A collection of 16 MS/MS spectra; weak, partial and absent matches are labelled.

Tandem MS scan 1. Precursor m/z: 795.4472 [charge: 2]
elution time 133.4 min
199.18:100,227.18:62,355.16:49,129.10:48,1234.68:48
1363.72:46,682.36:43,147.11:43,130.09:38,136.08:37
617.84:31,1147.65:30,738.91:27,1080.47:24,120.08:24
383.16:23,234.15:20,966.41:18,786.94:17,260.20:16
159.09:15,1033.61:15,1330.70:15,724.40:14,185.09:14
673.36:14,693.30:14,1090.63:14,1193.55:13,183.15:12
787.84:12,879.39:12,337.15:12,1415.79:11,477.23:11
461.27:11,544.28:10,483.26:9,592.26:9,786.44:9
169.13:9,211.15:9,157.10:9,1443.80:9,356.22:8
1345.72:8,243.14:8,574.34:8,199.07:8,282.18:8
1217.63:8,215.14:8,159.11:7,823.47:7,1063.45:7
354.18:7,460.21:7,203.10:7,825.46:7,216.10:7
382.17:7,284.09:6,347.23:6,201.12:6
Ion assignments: nothing assigned
Sequence: unassigned

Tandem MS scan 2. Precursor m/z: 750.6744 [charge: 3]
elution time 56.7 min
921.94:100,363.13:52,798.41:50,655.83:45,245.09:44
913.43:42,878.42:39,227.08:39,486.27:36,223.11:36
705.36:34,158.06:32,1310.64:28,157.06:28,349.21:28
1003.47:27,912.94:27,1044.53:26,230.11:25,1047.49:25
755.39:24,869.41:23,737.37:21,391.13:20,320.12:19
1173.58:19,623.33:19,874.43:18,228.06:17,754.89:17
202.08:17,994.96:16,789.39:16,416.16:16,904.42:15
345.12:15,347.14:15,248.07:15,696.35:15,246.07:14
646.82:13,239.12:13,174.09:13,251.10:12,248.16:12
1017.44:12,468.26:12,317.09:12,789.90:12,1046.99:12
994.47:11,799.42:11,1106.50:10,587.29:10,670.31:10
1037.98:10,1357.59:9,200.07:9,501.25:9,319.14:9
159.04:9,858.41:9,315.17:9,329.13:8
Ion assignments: y2 +TK (248.16), y3 +T (349.21), y4 +H (486.27), y5 +H (623.33), y6 +N (737.37), y7 +H (874.43), y9 +GL (1044.53), y10 +E (1173.58), y10^2 (587.29), y11 +H (1310.64), y11^2 (655.83), y12^2 +V (705.36), y13^2 +V (754.89), y14^2 +S (798.41), y15^2 +C[Carbamidomethyl] (878.42), y16^2 +S (921.94), y17^2 +Y (1003.47), y18^2 +S (1046.99), b1 +[Carbamyl]-N (158.06), b2 +S (245.09), y4-H2O (468.26), y11-H2O^2 (646.82), y12-H2O^2 (696.35), y14-NH3^2 (789.90), y16-H2O^2 (912.94), y16-NH3^2 (913.43), y17-H2O^2 (994.47), y17-NH3^2 (994.96), y18-H2O^2 (1037.98), b2-H2O (227.08), b2-NH3 (228.06), b3-NH3 (391.13), internal SY-CO (223.11), internal HT (239.12), internal SC[Carbamidomethyl] (248.07), internal SY (251.10), internal C[Carbamidomethyl]SV-H2O (329.13), internal C[Carbamidomethyl]SV (347.14), y13^2 isotope (755.39), y18^2 isotope (1047.49)
Sequence: [Carbamyl]-NSYSC[Carbamidomethyl]SVVHEGLHNHHTTK, 0.90
Molecular formula: C93H140N32O32S | Monoisotopic mass: 2249.0032 Da | Explained intensity: 73% | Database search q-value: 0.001 | Residues the ladder does not order: G11-L12, T18-K19

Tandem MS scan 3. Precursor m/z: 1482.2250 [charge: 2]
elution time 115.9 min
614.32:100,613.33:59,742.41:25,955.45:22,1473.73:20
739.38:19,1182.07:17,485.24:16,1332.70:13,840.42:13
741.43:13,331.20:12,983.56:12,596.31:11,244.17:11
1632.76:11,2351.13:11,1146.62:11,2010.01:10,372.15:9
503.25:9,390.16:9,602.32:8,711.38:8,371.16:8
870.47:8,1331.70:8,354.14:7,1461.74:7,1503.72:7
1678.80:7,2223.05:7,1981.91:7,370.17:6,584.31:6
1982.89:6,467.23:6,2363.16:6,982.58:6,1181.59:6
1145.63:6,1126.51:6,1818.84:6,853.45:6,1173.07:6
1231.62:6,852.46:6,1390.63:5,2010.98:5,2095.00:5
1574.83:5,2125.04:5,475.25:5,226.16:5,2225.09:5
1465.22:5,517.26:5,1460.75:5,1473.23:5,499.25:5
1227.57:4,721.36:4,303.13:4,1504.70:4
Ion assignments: y2 +PK (244.17), y3 +S (331.20), y6 +PGQ (613.33), y7 +K (741.43), y9 +LQ (982.58), y10 +Y (1145.63), y12 +EW (1460.75), y19 (2225.09), y20^2 +H (1181.59), b3 +SSQ (303.13), b4 +S (390.16), b5 +I (503.25), b6 +V (602.32), b7 +H (739.38), b8 +T (840.42), b9 +N[Deamidated] (955.45), b11 +GN (1126.51), b12 +T (1227.57), b13 +Y (1390.63), b14 +L (1503.72), b15 +E (1632.76), b16 +W (1818.84), b17 +Y (1981.91), b18 +L (2095.00), b19 +Q (2223.05), b20 +K (2351.13), y2-H2O (226.16), y5-NH3 (499.25), y6-NH3 (596.31), y8-NH3 (852.46), y20-NH3^2 (1173.07), b4-H2O (372.15), b5-H2O (485.24), b6-H2O (584.31), b7-H2O (721.36), a5 (475.25), a7 (711.38), p-H2O^2 (1473.23), p-NH3^2 (1473.73), internal HTN[Deamidated] (354.14), internal PGQS (370.17), internal PGQSP (467.23)
Sequence: SSQSIVHTN[Deamidated]GNTYLEWYLQKPGQSPK, 0.90; or SSQSIVHTNGN[Deamidated]TYLEWYLQKPGQSPK, 0.05
Molecular formula: C132H199N35O43 | Monoisotopic mass: 2962.4461 Da | Explained intensity: 59% | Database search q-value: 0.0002 | Residues the ladder does not order: S1-Q3, G10-N11, P21-Q23, P25-K26

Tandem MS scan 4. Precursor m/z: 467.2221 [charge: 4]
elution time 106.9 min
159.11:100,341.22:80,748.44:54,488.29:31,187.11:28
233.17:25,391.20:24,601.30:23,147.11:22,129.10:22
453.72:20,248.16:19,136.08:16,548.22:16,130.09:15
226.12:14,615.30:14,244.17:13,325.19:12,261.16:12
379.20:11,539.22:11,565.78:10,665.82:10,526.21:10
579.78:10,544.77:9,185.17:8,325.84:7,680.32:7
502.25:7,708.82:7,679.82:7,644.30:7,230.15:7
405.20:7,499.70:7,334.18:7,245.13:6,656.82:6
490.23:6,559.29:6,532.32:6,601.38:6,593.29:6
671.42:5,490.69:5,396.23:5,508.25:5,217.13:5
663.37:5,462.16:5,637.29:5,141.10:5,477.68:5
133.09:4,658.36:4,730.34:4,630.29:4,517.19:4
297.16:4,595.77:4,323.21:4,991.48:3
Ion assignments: y1 +K (147.11), y2 +T (248.16), y3 +M (379.20), y4 +E (508.25), y5 +E (637.29), y8^2 +PPE[Cation:Ca] (499.70), y9^2 +P (548.22), b3 +APQ (297.16), b4 +V (396.23), b5 +Y (559.29), b6 +V (658.36), y1-H2O (129.10), y1-NH3 (130.09), y2-H2O (230.15), y4-H2O (490.23), y8-H2O^2 (490.69), y9-H2O^2 (539.22), a2 (141.10), internal PQV (325.19), internal QVY (391.20), Imm-Y (136.08)
Sequence: APQVYVLPPPEEEMTK, carrying a calcium ion in place of two protons (+37.947 Da) at an undetermined site, 0.90

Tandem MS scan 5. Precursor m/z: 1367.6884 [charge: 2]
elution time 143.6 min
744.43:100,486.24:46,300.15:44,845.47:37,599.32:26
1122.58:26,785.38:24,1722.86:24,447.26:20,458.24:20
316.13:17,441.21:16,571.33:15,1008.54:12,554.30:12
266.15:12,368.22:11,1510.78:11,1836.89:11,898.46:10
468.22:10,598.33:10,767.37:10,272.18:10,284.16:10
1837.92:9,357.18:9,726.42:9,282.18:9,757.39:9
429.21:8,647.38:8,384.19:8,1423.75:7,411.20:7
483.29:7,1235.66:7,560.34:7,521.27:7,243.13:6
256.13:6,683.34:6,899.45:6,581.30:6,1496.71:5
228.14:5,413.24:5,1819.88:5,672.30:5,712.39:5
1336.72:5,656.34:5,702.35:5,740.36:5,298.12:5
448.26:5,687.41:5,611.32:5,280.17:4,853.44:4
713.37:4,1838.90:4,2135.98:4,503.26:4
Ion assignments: y3 +K[Carbamidomethyl]DK (447.26), y4 +L (560.34), y5 +S (647.38), y6 +P (744.43), y7 +T (845.47), y8 +Y (1008.54), y9 +N (1122.58), y10 +I (1235.66), y11 +T (1336.72), y12 +S (1423.75), y13 +S (1510.78), y15 +PD (1722.86), y16 +N (1836.89), b3 +GLE (300.15), b4 +W (486.24), b5 +I (599.32), b6 +G (656.34), b7 +E (785.38), b8 +I (898.46), y6-H2O (726.42), y16-NH3 (1819.88), b4-H2O (468.22), b5-H2O (581.30), b7-H2O (767.37), a4 (458.24), a5 (571.33), a7 (757.39), internal IN (228.14), internal LE (243.13), internal EW-H2O (298.12), internal EW (316.13), internal EIN (357.18), internal LEW-H2O (411.20), internal IGEI (413.24), internal LEW (429.21), internal PSLK[Carbamidomethyl] (483.29)
Sequence: GLEWIGEINPDSSTINYTPSLK[Carbamidomethyl]DK, 0.65; or GLEWIGEINPDSSTINYTPSLKD[Carbamidomethyl]K, 0.10

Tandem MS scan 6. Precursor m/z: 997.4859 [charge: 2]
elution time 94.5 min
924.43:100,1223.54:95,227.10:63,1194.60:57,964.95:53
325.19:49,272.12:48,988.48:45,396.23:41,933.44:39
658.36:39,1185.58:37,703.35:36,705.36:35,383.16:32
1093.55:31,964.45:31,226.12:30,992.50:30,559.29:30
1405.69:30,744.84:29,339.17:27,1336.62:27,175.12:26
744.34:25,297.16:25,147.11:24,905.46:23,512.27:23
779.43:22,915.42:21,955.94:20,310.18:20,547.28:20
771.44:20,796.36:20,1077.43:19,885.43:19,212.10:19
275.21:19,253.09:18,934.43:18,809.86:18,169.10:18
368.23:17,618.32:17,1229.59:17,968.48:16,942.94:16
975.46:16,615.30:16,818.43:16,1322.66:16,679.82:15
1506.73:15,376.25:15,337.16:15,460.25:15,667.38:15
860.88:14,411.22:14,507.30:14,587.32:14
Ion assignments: y1 +K (147.11), y2 +K (275.21), y3 +T (376.25), y4 +M (507.30), y10 (1223.54), y11 +L (1336.62), b2 +AP (169.10), b3 +Q (297.16), b4 +V (396.23), b5 +Y (559.29), b6 +V (658.36), b7 +L (771.44), b11 (1229.59), b16^2 (924.43), a4 (368.23), p-H2O^2 (988.48), internal PQV (325.19), internal PQVYV (587.32)
Sequence: APQVYVLPPPEEEMTKK and a calcium ion in place of two protons (+37.947 Da), position not fixed by the fragments, 0.90

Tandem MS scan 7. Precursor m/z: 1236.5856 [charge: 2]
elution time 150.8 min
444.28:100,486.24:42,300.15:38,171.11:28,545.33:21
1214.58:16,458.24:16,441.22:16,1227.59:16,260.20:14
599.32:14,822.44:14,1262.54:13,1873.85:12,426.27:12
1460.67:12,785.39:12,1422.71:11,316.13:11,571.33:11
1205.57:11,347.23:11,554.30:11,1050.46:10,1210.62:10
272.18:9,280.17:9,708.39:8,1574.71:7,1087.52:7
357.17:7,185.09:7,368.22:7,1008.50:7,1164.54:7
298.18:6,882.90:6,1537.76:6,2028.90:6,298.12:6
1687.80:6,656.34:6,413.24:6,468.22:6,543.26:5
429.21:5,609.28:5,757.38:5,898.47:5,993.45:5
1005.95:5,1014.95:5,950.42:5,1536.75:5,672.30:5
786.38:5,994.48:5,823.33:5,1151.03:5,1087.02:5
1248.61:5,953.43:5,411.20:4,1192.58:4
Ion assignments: y2 +LK (260.20), y3 +S (347.23), y4 +P (444.28), y5 +T (545.33), y6 +Y (708.39), y7 +N (822.44), y11 (1210.62), y13 +PD[Cation:Ca] (1460.67), y14 +N (1574.71), y15 +I (1687.80), y17 +GE (1873.85), y19^2 +WI (1087.02), b2 +GL (171.11), b3 +E (300.15), b4 +W (486.24), b5 +I (599.32), b6 +G (656.34), b7 +E (785.39), b8 +I (898.47), b11 +NPD[Cation:Ca] (1262.54), b18 (2028.90), y4-H2O (426.27), b4-H2O (468.22), a4 (458.24), a5 (571.33), p-H2O^2 (1227.59), internal PS (185.09), internal PSL-H2O (280.17), internal EW-H2O (298.12), internal PSL (298.18), internal EW (316.13), internal LEW-H2O (411.20), internal IGEI (413.24), internal LEW (429.21), y19^2 isotope (1087.52)
Sequence: GLEWIGEINPDSSTINYTPSLK, carrying a calcium ion in place of two protons (+37.947 Da) at an undetermined site, 0.90

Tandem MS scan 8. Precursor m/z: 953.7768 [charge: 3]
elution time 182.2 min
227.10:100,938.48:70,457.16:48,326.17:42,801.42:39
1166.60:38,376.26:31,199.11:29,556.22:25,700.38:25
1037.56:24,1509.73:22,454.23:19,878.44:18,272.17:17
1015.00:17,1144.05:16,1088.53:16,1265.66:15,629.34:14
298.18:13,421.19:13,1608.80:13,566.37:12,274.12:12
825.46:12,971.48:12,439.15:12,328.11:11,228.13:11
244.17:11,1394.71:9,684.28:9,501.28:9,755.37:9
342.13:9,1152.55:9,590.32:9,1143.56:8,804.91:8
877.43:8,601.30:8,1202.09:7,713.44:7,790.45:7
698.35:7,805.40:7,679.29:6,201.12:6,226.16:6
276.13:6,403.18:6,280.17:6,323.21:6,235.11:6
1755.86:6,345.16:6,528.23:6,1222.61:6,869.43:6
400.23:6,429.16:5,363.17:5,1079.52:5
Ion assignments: nothing assigned
Sequence: no peptide assigned

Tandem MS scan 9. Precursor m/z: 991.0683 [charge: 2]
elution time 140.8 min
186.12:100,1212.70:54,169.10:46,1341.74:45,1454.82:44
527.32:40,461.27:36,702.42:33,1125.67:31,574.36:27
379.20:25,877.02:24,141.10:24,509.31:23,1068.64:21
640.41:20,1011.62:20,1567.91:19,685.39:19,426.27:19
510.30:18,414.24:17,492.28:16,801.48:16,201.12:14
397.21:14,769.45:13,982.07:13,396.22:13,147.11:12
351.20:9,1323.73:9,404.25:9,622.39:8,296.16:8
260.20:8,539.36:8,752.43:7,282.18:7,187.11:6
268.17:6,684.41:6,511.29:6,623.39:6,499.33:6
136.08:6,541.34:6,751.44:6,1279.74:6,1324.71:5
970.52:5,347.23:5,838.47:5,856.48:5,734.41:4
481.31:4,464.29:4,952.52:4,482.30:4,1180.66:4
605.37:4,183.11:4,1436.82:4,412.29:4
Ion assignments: y1 +K (147.11), y2 +L (260.20), y3 +S (347.23), y4 +G (404.25), y5 +G (461.27), y6 +L (574.36), y7 +Q (702.42), y8 +V (801.48), y10 +PL (1011.62), y11 +G (1068.64), y12 +G (1125.67), y13 +S (1212.70), y14 +E (1341.74), y15 +L (1454.82), y16 +L (1567.91), y17^2 +K[Carbamidomethyl] (877.02), b3 +EVK[Carbamidomethyl] (414.24), b4 +L (527.32), b5 +L (640.41), b6 +E (769.45), b7 +S (856.48), b9 +GG (970.52), b11 +PL (1180.66), b12 +V (1279.74), y7-H2O (684.41), y7-NH3 (685.39), y14-H2O (1323.73), y14-NH3 (1324.71), y15-H2O (1436.82), b3-H2O (396.22), b3-NH3 (397.21), b4-H2O (509.31), b5-H2O (622.39), b6-H2O (751.44), b7-H2O (838.47), b9-H2O (952.52), a2 (201.12), a4 (499.33), p-H2O^2 (982.07), internal GPL (268.17), internal K[Carbamidomethyl]LL (412.29), internal K[Carbamidomethyl]LLE (541.34)
Sequence: EVK[Carbamidomethyl]LLESGGPLVQLGGSLK, 0.75

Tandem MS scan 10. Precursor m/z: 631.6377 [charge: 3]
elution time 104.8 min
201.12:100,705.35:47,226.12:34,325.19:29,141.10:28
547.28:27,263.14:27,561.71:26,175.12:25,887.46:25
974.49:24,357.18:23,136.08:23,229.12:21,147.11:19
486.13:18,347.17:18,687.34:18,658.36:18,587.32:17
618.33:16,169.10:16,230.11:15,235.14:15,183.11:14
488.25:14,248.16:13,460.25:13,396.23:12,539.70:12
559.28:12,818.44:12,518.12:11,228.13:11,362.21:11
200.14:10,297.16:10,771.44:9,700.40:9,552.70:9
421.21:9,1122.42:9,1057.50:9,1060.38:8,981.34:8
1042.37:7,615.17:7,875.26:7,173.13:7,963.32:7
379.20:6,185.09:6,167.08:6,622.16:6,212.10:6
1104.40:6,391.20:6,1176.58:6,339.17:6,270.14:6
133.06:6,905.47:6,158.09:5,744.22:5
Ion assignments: y1 +R (175.12), y3 +GD (347.17), y4 +L (460.25), y5 +S (547.28), y6 +A (618.33), y7 +S (705.35), y8 +L (818.44), y9 +S (905.47), y10 +S[Dehydrated] (974.49), y12 +TT (1176.58), b2 +DI (229.12), b3 +Q (357.18), y1-NH3 (158.09), y7-H2O (687.34), y9-H2O (887.46), b3-H2O (339.17), a2 (201.12), internal TQ-H2O (212.10), internal TQ (230.11), internal S[Dehydrated]SL (270.14)
Sequence: DIQMTQTTS[Dehydrated]SLSASLGDR, 0.50; or DIQMTQTTSS[Dehydrated]LSASLGDR, 0.30

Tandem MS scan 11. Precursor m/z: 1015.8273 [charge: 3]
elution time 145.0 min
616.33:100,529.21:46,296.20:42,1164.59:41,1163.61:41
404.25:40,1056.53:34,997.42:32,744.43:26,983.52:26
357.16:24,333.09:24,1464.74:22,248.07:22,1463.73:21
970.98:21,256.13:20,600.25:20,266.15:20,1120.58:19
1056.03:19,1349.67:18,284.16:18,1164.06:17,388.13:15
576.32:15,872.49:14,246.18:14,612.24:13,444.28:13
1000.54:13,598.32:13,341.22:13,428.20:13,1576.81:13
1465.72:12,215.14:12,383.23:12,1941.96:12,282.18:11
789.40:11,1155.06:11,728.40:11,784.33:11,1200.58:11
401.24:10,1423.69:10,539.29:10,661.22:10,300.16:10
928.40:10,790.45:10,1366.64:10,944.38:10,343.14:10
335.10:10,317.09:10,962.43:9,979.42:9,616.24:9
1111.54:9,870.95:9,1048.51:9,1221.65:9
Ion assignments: y2 +VK (246.18), y4 +GT (404.25), y6 +PD (616.33), y7 +K (744.43), y8 +Q (872.49), y9 +Q (1000.54), y10 +Y (1163.61), y11 +W (1349.67), y12 +N (1463.73), y13 +L (1576.81), y16^2 +SNY (970.98), y18^2 +GI (1056.03), y20^2 +SQ[Deamidated] (1164.06), y24^2 (1366.64), b4 (401.24), y6-H2O (598.32), y6-NH3^2 (300.16), y9-NH3 (983.52), y19-H2O^2 (1111.54), y20-H2O^2 (1155.06), b3-H2O (296.20), b4-H2O (383.23), internal TI (215.14), internal SC[Carbamidomethyl] (248.07), internal SC[Carbamidomethyl]S-H2O (317.09), internal SC[Carbamidomethyl]S (335.10), y18^2 isotope (1056.53), y12 isotope (1464.74)
Sequence: VTISC[Carbamidomethyl]SASQ[Deamidated]GISNYLNWYQQKPDGTVK, 0.70; or VTISC[Carbamidomethyl]SASQGISN[Deamidated]YLNWYQQKPDGTVK, 0.20; or VTISC[Carbamidomethyl]SASQGISNYLN[Deamidated]WYQQKPDGTVK, 0.05

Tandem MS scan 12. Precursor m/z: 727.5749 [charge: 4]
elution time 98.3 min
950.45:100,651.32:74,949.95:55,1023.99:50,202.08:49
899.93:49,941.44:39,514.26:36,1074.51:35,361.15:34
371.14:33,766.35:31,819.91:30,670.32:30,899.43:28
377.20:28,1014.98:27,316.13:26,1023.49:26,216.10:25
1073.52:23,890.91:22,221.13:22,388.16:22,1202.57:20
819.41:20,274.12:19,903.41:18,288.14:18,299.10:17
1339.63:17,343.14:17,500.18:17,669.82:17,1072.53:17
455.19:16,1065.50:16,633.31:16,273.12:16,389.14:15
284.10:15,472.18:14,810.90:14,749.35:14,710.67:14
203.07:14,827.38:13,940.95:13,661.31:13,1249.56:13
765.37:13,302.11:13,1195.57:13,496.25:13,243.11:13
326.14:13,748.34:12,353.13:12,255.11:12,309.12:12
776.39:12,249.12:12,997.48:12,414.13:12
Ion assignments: y3 +TEK (377.20), y4 +H (514.26), y5 +H (651.32), y6 +N[Deamidated] (766.35), y7 +H (903.41), y9 +GL (1073.52), y10 +E (1202.57), y11 +H (1339.63), y11^2 (670.32), y13^2 +VL (776.39), y14^2 +S (819.91), y15^2 +C[Carbamidomethyl] (899.93), y16^2 +T (950.45), y17^2 +F (1023.99), y18^2 +T (1074.51), y21^2 +AGN (1195.57), b2 +SN[Deamidated] (203.07), b3 +W (389.14), y4-H2O (496.25), y4-NH3^2 (249.12), y5-H2O (633.31), y6-H2O (748.34), y11-H2O^2 (661.31), y14-H2O^2 (810.90), y15-H2O^2 (890.91), y16-H2O^2 (941.44), y17-H2O^2 (1014.98), y18-H2O^2 (1065.50), b3-H2O (371.14), b4-H2O (500.18), a3 (361.15), internal NT (216.10), internal AGN (243.11), internal N[Deamidated]W-CO (274.12), internal WE-CO (288.14), internal N[Deamidated]W (302.11), internal WE (316.13)
Sequence: SN[Deamidated]WEAGNTFTC[Carbamidomethyl]SVLHEGLHN[Deamidated]HHTEK, 0.65; or SNWEAGN[Deamidated]TFTC[Carbamidomethyl]SVLHEGLHN[Deamidated]HHTEK, 0.15; or SNWEAGNTFTC[Carbamidomethyl]SVLHEGLHN[Deamidated]HHTEK at M+1, 0.05

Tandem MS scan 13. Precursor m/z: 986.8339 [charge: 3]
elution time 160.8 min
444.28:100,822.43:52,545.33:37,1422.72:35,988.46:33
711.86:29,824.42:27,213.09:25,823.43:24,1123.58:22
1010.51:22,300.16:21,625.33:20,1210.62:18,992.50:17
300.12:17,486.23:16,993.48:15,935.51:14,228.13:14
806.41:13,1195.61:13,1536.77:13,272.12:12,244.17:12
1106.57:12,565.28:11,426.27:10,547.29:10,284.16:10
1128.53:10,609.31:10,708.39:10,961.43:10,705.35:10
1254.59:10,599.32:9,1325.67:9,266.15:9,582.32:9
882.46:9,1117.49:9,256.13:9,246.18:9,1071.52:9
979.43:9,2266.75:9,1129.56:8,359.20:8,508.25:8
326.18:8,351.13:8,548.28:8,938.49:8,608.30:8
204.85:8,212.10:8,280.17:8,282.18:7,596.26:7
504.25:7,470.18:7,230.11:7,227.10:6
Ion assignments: y4 (444.28), y5 +T (545.33), y6 +Y (708.39), y7 +N (822.43), y8 +I (935.51), y11 +SST (1210.62), y12 +D (1325.67), b8 (824.42), b9 +W (1010.51), b10 +I (1123.58), b13 +GEI (1422.72), b13^2 (711.86), b14 +N (1536.77), y4-H2O (426.27), b5-NH3 (508.25), b6-NH3 (565.28), b8-H2O (806.41), b9-H2O (992.50), b9-NH3 (993.48), b10-NH3 (1106.57), internal NP (212.10), internal PD (213.09), internal IN (228.13), internal GLE (300.16), internal PGK[Carbamyl] (326.18), internal GLEW (486.23), internal PGK[Carbamyl]GLE (625.33)
Sequence: QAPGK[Carbamyl]GLEWIGEINPDSSTINYTPSLK, 0.40

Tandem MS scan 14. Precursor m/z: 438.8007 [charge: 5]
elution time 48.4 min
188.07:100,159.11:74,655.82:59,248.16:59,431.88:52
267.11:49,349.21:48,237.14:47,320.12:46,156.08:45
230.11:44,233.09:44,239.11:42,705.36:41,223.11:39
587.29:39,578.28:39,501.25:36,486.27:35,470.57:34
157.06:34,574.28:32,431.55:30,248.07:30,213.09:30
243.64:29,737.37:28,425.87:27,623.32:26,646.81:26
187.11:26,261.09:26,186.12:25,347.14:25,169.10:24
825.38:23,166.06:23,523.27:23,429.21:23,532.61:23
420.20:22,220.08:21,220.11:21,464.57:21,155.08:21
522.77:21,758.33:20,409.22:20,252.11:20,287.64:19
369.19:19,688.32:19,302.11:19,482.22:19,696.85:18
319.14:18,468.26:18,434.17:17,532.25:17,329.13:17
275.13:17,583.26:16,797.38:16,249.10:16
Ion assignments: y2 +TK (248.16), y3 +T (349.21), y4 +H (486.27), y4^2 (243.64), y5 +H (623.32), y6 +N (737.37), y6^2 (369.19), y9^2 +GLH (522.77), y10^2 +E (587.29), y11^2 +H (655.82), y12^2 +V (705.36), y12^3 (470.57), y14^3 +SV (532.61), y4-H2O (468.26), y10-H2O^2 (578.28), y11-H2O^2 (646.81), y12-NH3^2 (696.85), a2 (157.06), a3 (320.12), internal C[Carbamidomethyl]SV-H2O (329.13), internal C[Carbamidomethyl]SV (347.14), internal SC[Carbamidomethyl]SV (434.17)
Sequence: N[Ammonia-loss]SYSC[Carbamidomethyl]SVVHEGLHNHHTTK, 0.50

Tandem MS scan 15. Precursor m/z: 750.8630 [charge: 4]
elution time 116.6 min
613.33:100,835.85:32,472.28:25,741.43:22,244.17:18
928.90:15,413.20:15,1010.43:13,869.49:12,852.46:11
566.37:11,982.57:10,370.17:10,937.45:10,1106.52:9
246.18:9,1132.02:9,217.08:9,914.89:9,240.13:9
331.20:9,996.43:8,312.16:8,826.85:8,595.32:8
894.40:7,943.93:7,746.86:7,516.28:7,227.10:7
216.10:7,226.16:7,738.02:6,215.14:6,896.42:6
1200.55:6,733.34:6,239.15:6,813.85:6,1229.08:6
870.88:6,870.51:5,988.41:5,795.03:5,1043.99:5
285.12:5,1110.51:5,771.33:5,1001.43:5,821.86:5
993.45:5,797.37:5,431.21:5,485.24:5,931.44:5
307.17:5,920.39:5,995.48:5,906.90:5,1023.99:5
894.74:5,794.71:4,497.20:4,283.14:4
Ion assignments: y2 +PK (244.17), y3 +S (331.20), y5 +GQ (516.28), y6 +P (613.33), y6^2 (307.17), y7 +K (741.43), y8 +Q (869.49), y9 +L (982.57), y16^2 (995.48), y17^2 +G (1023.99), y2-H2O (226.16), y6-H2O (595.32), y8-NH3 (852.46), b3-H2O (285.12), b5-H2O (485.24), b9-NH3 (937.45), b15-NH3^2 (826.85), b17-NH3^2 (1001.43), internal PGQ (283.14), internal PGQS (370.17)
Sequence: SSQSIVHTNGNTYLEWYLQKPGQSPK with a potassium ion in place of a proton (+37.956 Da); the site is not settled, 0.40

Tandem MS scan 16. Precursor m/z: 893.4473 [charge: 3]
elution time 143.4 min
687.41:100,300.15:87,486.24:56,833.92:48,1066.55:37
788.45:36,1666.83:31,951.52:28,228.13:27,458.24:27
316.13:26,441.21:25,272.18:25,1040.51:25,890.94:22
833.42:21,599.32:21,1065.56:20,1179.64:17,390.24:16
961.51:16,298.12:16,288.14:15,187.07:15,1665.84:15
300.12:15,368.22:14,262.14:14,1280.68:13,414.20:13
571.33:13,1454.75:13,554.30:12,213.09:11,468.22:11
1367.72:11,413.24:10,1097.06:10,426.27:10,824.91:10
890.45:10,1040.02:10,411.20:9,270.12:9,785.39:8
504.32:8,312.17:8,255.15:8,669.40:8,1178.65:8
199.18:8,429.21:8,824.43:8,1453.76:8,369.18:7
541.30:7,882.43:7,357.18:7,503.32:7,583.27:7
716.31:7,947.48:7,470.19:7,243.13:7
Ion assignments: y2 +DK (262.14), y3 +K (390.24), y4 +L (503.32), y6 +PS (687.41), y7 +T (788.45), y8 +Y (951.52), y9 +N[Deamidated] (1066.55), y10 +I (1179.64), y11 +T (1280.68), y12 +S (1367.72), y13 +S (1454.75), y15 +PD (1666.83), y15^2 (833.92), y16^2 +N (890.94), y17^2 +I (947.48), y19^2 +GE (1040.51), y20^2 +I (1097.06), b3 +GLE (300.15), b4 +W (486.24), b5 +I (599.32), b7 +GE (785.39), y6-H2O (669.40), y15-H2O^2 (824.91), y16-NH3^2 (882.43), b4-H2O (468.22), a4 (458.24), a5 (571.33), internal GE (187.07), internal PD (213.09), internal IN (228.13), internal LE (243.13), internal EW-CO (288.14), internal EW-H2O (298.12), internal PDS (300.12), internal EW (316.13), internal LEW-H2O (411.20), internal IGEI (413.24), internal GEIN (414.20), internal PSLK (426.27), internal LEW (429.21), internal PSLKD (541.30)
Sequence: GLEWIGEINPDSSTIN[Deamidated]YTPSLKDK, 0.95
Molecular formula: C119H184N28O42 | Monoisotopic mass: 2677.3123 Da | Explained intensity: 77% | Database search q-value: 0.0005 | Residues the ladder does not order: G1-E3, G6-E7, P10-D11, P19-S20, D23-K24

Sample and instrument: Cleavage enzyme: trypsin. How were the spectra acquired? On Q Exactive HF, using HCD.